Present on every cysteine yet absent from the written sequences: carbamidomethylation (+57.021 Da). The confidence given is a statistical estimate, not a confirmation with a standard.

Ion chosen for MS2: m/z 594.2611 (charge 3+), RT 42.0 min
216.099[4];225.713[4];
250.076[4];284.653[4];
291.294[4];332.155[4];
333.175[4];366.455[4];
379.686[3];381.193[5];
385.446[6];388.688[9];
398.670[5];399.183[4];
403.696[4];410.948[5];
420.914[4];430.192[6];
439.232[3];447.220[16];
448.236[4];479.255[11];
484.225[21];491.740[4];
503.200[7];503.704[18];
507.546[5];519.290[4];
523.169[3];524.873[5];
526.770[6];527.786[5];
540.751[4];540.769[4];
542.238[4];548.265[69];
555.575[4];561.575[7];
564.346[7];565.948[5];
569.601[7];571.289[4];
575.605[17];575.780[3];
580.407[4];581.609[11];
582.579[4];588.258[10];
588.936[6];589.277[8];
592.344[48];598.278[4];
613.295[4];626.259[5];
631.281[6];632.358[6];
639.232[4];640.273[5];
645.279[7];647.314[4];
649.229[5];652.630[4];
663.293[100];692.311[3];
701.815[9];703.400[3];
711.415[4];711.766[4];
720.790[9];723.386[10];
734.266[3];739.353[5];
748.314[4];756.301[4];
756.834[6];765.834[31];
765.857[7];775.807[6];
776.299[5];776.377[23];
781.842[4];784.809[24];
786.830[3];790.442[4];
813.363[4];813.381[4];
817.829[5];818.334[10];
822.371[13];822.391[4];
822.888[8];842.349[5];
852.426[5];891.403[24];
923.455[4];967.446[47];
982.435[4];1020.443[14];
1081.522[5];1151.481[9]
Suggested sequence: VIEHIMEDLDTNADK with a calcium ion in place of two protons (+37.947 Da) (unlocalised) - high, 90%
Taxon: Homo sapiens
Neutral mass: 1779.761 Da
What each peak is: int TN (216.099), y6^2 (332.155), y3 (333.175), y7-18^2 (379.686), y7^2 (388.688), y4-17 (430.192), y4 (447.220), b4 (479.255), b8^2 (503.200), y5 (548.265), a5 (564.346), precursor-18^3 (588.258), b5 (592.344), y6-18 (645.279), y6 (663.293), y12-17^2 (711.766), b6 (723.386), y13-18^2 (775.807), y13-17^2 (776.299), y7 (776.377), y13^2 (784.809), b14^2 (817.829), b14^2 iso1 (818.334), b7 (852.426)

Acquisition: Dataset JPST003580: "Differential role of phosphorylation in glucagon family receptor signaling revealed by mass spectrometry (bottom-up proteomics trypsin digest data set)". The sample was obtained from Homo sapiens. FreeStyle 293-F lysates; anti-FLAG (or streptavidin) enrichment on AssayMap Bravo; reduction, alkylation, trypsin/Lys-C digest; nanoElute C18 80 min gradient on timsTOF Pro, DDA-PASEF and DIA-PASEF; Mascot search and Skyline quantification. Sample conditions: strain: FreeStyle 293-F; material: cells; treatment: vehicle (DMSO); time: 10 min. Proteins were proteolysed with trypsin.